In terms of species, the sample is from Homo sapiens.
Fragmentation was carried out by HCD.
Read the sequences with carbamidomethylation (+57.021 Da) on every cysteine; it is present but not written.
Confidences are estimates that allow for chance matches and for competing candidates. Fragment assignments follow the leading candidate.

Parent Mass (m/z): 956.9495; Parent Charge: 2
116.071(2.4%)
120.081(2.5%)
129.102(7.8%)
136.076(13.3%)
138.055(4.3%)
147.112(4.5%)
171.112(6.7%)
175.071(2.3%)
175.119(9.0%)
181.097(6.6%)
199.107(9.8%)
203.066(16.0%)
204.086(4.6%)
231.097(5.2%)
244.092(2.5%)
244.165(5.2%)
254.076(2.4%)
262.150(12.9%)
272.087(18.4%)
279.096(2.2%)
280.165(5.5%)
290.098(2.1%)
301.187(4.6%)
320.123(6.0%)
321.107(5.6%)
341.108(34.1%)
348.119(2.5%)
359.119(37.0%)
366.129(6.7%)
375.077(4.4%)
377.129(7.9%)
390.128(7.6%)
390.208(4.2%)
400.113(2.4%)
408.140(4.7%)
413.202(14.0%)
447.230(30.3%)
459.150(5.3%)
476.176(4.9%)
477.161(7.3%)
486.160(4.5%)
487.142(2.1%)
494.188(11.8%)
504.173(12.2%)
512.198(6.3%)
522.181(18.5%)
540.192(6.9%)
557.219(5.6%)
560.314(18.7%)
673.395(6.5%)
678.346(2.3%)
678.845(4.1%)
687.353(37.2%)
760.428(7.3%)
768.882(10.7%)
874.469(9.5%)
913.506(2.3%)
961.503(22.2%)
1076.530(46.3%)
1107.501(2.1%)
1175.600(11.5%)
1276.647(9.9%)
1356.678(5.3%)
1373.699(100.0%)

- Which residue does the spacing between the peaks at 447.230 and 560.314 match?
  Between the peaks lies a gap of 113.084, matching leucine or isoleucine (L/I), for which the residue mass is 113.084.

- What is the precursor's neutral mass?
  1911.884 Da, from (m/z − 1.00728) × 2.

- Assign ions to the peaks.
  175.119 (y_1 +R), 262.150 (y_2 +S), 390.208 (y_3 +Q), 447.230 (y_4 +G), 560.314 (y_5 +L), 673.395 (y_6 +L), 760.428 (y_7 +S), 874.469 (y_8 +N), 961.503 (y_9 +S), 1076.530 (y_10 +D), 1175.600 (y_11 +V), 1276.647 (y_12 +T), 1373.699 (y_13 +P), 687.353 (y_13 2+), 768.882 (y_14 2+ +Y), 203.066 (b_2 +DS), 290.098 (b_3 +S), 377.129 (b_4 +S), 540.192 (b_5 +Y), 1356.678 (y_13-NH3), 678.346 (y_13-H2O 2+), 678.845 (y_13-NH3 2+), 272.087 (b_3-H2O), 359.119 (b_4-H2O), 522.181 (b_5-H2O), 175.071 (a_2), 512.198 (a_5), 171.112 (LG internal), 181.097 (PT-H2O internal), 199.107 (PT internal), 413.202 (PTVD internal), 136.076 (Y immonium)

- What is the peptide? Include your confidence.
  1. DSSSYPTVDSNSLLGQSR (99%)

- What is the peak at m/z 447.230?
  The ion observed at m/z 447.230 is y_4. It represents the last 4 residues (GQSR), charge 1+.

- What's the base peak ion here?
  The peak at m/z 1373.699 is assigned to y_13, which represents the last 13 residues (PTVDSNSLLGQSR), charge 1+.

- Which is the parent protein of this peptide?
  Serine/arginine repetitive matrix protein 2 (SRRM2, Q9UQ35), residues 1141 to 1158.